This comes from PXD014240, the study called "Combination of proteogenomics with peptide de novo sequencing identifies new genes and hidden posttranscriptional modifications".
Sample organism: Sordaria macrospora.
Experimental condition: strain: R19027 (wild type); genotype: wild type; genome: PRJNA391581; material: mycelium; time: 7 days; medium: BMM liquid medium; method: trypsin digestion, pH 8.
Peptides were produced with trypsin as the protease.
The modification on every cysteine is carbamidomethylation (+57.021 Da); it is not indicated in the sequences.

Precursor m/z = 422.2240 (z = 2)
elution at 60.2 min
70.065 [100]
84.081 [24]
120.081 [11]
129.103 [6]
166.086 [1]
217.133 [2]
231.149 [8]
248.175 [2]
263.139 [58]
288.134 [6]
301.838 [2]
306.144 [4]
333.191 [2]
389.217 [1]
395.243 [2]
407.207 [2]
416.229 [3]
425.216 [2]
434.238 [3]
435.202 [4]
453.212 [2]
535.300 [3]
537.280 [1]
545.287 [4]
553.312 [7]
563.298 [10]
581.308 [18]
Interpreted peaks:
  70.065 immonium P
  263.139 y2
  84.081 immonium K-NH3
  581.308 b5
  120.081 immonium F
  563.298 b5-H2O
  553.312 a5
  288.134 int. FGT-H2O
  306.144 int. FGT
  416.229 b4-H2O
  434.238 b4
  453.212 int. FGTF
  248.175 a2
  333.191 b3
  166.086 y1
Sequence: KFGTFPF
P(correct): 0.95
Calculated mass: 842.4327 Da; Error: +0.9 ppm; Intensity explained: 87%; Precursor neutral mass: 842.433 Da; Cleavage: one end was not made by the enzyme